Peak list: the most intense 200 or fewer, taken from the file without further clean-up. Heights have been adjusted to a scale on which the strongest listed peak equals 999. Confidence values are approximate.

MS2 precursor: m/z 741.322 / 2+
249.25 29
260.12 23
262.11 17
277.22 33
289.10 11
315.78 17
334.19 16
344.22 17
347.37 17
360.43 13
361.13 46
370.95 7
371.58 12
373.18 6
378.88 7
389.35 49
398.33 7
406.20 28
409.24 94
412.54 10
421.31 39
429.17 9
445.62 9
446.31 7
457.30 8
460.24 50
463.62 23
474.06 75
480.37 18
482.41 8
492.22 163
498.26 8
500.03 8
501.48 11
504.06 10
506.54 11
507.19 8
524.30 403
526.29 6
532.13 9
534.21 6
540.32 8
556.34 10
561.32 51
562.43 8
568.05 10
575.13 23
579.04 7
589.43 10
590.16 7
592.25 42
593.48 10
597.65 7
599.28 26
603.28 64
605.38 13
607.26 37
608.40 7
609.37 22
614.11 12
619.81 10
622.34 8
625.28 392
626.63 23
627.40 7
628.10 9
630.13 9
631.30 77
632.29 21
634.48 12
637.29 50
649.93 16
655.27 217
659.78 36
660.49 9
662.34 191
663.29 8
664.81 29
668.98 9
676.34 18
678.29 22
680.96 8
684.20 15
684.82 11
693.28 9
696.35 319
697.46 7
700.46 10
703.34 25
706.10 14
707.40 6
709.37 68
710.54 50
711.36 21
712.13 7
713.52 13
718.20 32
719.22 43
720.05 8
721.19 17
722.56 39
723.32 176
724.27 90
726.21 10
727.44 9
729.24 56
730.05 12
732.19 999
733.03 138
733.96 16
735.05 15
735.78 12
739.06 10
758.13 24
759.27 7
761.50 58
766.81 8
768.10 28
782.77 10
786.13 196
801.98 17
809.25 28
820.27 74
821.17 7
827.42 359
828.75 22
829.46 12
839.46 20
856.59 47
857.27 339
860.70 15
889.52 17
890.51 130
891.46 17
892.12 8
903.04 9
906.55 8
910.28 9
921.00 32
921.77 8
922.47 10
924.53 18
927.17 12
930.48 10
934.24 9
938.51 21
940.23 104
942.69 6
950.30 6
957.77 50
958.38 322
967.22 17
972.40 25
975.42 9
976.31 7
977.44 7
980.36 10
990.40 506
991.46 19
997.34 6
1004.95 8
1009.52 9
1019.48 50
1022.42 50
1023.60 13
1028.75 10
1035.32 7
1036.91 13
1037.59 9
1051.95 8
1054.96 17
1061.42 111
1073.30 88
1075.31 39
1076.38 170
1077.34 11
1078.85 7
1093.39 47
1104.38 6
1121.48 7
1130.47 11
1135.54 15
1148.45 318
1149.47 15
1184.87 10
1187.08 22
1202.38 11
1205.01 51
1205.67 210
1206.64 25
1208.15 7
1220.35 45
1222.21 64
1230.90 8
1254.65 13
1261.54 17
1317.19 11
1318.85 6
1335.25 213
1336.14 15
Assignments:
409.24  y3
524.30  y4
625.28  y5
696.35  y6
827.42  y7
990.40  y8
1061.42  y9
1148.45  y10
631.30  y11^2+
421.31  b4
492.22  b5
655.27  b6
786.13  b7
857.27  b8
958.38  b9
1073.30  b10
1220.35  b11
1335.25  b12
607.26  y5-18
678.29  y6-18
809.25  y7-18
972.40  y8-18
637.29  b6-18
940.23  b9-18
732.19  precursor-18^2+
608.40  y5-18 isotope
697.46  y6 isotope
991.46  y8 isotope
1149.47  y10 isotope
1336.14  b12 isotope
Likeliest peptide: GYISAYMATDM(ox)DK
ID confidence: 99%
Modified residues: oxidation on M11; Explained intensity: 58%; Bond coverage: 11 of 12

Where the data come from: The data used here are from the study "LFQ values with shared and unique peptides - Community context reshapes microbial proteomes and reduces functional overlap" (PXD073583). Synthetic consortia of gut-derived bacteria were grown as single cultures, pairwise cultures and four-member communities in YCFA medium with wheat straw fiber or fructose as the carbon source. Proteomes of cell pellets and supernatants were profiled to test how community partners, versus carbon source, shape each species' protein abundance and functional overlap. Digestion protease: trypsin. The peptide ions were fragmented by CID. Fragment masses are of low resolution, good to about 0.5 m/z.